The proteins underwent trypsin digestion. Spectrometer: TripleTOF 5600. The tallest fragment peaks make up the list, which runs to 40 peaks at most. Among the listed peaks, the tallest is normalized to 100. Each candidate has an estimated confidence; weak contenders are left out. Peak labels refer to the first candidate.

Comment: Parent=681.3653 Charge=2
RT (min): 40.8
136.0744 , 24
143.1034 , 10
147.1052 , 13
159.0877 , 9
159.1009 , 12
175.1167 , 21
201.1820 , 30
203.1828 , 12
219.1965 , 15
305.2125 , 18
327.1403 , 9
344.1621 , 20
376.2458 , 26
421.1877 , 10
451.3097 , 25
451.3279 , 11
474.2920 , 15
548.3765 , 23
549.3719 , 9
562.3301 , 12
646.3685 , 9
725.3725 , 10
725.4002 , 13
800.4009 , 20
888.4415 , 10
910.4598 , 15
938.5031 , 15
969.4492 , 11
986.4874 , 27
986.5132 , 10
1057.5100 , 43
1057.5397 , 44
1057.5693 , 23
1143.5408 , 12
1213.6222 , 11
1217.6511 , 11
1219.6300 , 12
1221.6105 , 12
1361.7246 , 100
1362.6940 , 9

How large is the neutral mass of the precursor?
Multiplying (m/z − 1.00728) by 2 gives a neutral mass of 1360.716 Da.

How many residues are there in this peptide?
7 residues.

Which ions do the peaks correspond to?
136.0744 Y immonium, 159.0877 W immonium, 175.1167 y1, 344.1621 y2-NH3, 376.2458 b1, 562.3301 b2, 725.4002 b3, 800.4009 y5, 888.4415 b4, 969.4492 y6-NH3, 986.4874 y6, 1361.7246 prec

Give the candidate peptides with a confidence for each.
  (itraq8)-AWYYLWR - 99%